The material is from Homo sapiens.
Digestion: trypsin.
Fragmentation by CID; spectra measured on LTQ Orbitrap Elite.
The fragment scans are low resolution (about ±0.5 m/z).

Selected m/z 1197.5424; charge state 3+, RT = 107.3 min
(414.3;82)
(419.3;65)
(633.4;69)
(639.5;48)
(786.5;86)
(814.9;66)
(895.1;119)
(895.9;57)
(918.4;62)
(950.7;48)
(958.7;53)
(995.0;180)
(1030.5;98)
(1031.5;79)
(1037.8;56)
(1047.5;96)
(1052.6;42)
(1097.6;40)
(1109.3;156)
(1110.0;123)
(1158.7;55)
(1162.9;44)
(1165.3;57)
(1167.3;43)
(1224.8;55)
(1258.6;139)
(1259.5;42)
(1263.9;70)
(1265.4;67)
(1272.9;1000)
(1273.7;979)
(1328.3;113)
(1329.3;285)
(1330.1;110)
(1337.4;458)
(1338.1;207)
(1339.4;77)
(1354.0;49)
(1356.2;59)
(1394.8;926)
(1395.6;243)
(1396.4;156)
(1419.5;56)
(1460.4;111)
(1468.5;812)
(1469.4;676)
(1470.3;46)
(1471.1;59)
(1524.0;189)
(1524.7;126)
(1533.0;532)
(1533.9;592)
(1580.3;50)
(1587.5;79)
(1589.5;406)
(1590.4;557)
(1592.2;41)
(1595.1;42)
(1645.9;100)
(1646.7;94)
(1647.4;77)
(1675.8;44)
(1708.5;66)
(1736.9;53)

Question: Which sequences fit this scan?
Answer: WNILEFDEPTENDAQC(cam)LTRPYYSDVDIMR [99%]

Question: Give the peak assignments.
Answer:
* 419.3 = y3 +IMR
* 633.4 = y5 +VD
* 1258.6 = y10
* 814.9 = y13(2+) +LTR
* 895.1 = y14(2+) +C(cam)
* 1109.3 = y18(2+)
* 1272.9 = y21(2+) +PTE
* 1337.4 = y22(2+) +E
* 1394.8 = y23(2+) +D
* 1468.5 = y24(2+) +F
* 1533.0 = y25(2+) +E
* 1589.5 = y26(2+) +L
* 1645.9 = y27(2+) +I
* 1097.6 = y27(3+)
* 414.3 = b3 +WNI
* 918.4 = b7
* 1047.5 = b8 +E
* 1167.3 = b19(2+)
* 1328.3 = y22-H2O(2+)
* 1524.0 = y25-H2O(2+)
* 1580.3 = y26-H2O(2+)
* 786.5 = b6-NH3
* 1030.5 = b8-NH3
* 1031.5 = b8-NH3 13C
* 1259.5 = y10 13C